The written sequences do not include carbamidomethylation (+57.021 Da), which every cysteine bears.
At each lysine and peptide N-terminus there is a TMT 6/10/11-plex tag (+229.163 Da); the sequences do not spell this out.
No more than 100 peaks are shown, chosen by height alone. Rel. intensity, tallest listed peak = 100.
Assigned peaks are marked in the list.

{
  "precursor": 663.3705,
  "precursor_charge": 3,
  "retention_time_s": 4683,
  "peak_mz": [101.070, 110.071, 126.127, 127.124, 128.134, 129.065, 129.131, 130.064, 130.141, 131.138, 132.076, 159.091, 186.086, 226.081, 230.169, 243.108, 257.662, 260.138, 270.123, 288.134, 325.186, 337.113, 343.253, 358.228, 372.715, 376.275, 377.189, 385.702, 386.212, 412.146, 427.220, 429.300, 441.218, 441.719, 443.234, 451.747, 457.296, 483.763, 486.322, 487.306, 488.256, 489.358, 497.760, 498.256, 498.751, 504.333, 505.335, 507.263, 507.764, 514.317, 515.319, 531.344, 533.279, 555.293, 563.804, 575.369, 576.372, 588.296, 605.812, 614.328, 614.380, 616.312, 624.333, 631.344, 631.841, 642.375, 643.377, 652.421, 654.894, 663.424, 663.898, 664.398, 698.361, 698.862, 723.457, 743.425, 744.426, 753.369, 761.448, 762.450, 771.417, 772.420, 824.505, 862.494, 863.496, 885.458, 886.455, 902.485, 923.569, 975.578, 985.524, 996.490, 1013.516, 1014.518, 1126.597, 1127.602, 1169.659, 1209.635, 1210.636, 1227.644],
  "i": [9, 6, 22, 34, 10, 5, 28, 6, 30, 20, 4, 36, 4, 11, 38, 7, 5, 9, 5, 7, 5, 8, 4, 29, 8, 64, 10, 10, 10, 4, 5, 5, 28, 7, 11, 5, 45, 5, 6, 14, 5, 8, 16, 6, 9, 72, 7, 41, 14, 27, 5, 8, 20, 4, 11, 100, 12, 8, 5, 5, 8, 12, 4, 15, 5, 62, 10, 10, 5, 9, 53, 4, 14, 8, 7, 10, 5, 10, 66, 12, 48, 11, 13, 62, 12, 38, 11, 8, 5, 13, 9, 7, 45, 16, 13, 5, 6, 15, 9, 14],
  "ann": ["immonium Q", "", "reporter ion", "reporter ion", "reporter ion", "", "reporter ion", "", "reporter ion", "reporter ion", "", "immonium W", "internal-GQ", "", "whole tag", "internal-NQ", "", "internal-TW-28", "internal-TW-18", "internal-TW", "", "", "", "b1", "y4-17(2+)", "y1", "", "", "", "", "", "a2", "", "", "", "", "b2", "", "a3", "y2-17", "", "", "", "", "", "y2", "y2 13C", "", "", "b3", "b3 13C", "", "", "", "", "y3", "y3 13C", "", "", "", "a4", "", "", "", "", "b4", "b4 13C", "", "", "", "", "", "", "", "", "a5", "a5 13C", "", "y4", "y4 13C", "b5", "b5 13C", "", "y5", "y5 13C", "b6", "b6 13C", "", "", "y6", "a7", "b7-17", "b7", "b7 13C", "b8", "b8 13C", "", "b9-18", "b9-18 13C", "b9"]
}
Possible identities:
#1 QVGQENQLTWAQK: 99%
Calculated monoisotopic mass: 1987.0893 Da | Protein match: maleylacetoacetate isomerase (GSTZ1, A0ABI7ZPM4) | Residues: 128-140 | Stretches of unproven order: none

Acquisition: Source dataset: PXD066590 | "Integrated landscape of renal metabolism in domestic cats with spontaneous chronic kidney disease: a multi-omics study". Source organism: Felis catus. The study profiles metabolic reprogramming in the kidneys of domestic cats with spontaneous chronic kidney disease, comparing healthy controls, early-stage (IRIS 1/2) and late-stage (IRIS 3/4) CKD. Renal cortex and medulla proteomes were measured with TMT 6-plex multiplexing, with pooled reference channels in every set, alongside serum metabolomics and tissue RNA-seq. Sample details: material: kidney cortex. The peptides come from proteins digested with trypsin. Spectra from Orbitrap Fusion Lumos.